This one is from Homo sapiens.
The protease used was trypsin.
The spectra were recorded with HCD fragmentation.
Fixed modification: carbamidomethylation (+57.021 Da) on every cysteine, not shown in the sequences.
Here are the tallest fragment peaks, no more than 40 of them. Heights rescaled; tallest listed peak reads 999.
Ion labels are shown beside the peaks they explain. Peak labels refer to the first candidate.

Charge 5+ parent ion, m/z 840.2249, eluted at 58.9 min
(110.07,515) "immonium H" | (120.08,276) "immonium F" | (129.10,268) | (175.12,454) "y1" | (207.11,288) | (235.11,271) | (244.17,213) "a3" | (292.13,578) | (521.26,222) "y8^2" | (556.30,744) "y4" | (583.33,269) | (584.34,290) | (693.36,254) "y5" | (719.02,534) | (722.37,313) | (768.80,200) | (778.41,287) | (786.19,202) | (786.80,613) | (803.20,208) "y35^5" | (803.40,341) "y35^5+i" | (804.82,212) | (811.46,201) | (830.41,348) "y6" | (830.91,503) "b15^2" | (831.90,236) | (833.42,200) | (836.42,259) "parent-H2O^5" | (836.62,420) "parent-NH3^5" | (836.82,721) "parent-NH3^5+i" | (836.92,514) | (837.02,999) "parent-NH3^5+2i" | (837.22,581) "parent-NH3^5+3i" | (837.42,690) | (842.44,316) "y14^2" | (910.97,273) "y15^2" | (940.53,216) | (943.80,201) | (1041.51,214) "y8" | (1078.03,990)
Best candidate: LASHLNNVFVQQGHDQSSTLAQHSVELTLPNHHPFHR selected as M+1
Confidence: high
Modifications: none; Molecular formula: C184H279N59O55; Cleavages seen: 9 of 36; Protein's organism: Homo sapiens; Order taken from the database: L1-A2, S3-D15, Q16-Q22, S24-L29, P30-N31, P34-H36